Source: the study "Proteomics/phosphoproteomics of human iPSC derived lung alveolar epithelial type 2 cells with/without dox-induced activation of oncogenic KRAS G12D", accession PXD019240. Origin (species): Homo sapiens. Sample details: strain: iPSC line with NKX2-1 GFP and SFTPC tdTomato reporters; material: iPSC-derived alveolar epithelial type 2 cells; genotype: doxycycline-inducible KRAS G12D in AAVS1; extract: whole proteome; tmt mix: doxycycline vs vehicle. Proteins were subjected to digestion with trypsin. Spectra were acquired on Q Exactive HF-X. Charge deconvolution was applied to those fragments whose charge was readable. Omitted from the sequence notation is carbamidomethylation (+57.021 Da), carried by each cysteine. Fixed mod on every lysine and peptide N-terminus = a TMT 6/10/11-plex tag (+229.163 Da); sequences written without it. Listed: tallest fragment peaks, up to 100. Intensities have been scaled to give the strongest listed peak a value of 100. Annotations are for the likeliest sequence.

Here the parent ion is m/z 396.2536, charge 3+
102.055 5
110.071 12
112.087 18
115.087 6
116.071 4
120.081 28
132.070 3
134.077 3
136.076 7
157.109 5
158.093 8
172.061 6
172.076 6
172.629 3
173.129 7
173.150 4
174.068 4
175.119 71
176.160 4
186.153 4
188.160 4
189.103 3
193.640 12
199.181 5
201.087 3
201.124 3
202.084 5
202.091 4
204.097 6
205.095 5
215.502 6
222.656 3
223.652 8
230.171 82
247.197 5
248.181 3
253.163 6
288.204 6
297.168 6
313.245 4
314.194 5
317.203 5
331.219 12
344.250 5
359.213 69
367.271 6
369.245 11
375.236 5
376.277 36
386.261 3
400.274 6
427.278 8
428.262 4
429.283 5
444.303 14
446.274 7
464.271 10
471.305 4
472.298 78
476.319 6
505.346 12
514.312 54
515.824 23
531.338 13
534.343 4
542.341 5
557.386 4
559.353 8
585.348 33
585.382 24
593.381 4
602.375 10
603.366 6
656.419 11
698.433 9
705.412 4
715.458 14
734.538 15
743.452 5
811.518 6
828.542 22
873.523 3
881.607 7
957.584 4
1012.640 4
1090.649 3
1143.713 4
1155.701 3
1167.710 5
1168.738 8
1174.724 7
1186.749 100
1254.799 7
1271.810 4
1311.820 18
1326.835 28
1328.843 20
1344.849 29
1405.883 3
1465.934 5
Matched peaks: 102.055 E immonium; 112.087 R-NH3 immonium; 157.109 y1-H2O; 158.093 y1-NH3; 175.119 y1; 222.656 y3++; 230.171 tag ion; 314.194 y2-NH3; 331.219 y2; 359.213 b1; 427.278 y3-NH3; 428.262 int ASLR; 444.303 y3; 472.298 b2; 514.312 y4-NH3; 531.338 y4; 557.386 a3; 585.348 y5-NH3; 585.382 b3; 602.375 y5; 656.419 b4; 698.433 y6-NH3; 715.458 y6; 743.452 b5; 811.518 y7-NH3; 828.542 y7; 1012.640 b7; 1186.749 p
Candidates, best first:
1) ELLASLRR - 99%
Monoisotopic mass: 1185.7396 Da | Error: -0.6 ppm | Intensity explained: 56% | Backbone bonds with an ion: 7 of 7 | Species: Homo sapiens | Observed mass: 1185.739 Da